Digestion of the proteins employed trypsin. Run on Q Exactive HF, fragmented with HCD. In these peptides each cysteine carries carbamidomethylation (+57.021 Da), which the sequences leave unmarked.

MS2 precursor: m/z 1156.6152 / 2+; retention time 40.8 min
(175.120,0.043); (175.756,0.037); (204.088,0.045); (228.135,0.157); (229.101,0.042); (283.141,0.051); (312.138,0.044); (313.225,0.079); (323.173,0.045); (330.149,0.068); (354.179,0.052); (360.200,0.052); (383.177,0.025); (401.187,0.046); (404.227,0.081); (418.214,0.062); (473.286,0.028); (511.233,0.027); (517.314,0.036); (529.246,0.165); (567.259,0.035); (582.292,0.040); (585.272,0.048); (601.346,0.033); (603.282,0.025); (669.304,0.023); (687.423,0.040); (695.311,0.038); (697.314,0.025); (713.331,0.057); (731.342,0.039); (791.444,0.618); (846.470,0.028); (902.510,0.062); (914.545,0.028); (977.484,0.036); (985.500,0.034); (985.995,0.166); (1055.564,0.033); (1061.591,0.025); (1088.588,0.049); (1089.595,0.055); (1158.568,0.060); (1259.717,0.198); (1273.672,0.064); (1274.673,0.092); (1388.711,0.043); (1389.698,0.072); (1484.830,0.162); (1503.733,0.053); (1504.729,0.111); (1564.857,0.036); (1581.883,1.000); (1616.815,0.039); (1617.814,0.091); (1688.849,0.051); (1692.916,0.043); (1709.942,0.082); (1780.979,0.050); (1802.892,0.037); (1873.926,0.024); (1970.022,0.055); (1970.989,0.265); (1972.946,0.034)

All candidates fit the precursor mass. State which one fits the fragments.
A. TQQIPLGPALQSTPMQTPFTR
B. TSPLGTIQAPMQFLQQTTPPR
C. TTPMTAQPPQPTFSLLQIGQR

C, that is, TTPMTAQPPQPTFSLLQIGQR.

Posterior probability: 0.99
Identified fragments:
y1: 175.12
int PM: 229.10
int TPM-H2O: 312.14
int QPP: 323.17
int TPM: 330.15
y3: 360.20
int PMTA: 401.19
y4: 473.29
int PMTAQ: 529.25
b6-H2O: 585.27
y5: 601.35
b6: 603.28
b7-H2O: 713.33
b7: 731.34
y14²⁺: 791.44
y15-H2O²⁺: 846.47
y8: 914.55
y19²⁺: 1055.56
y11: 1259.72
y13: 1484.83
y14-NH3: 1564.86
y14: 1581.88
y15-NH3: 1692.92
y15: 1709.94
y16: 1780.98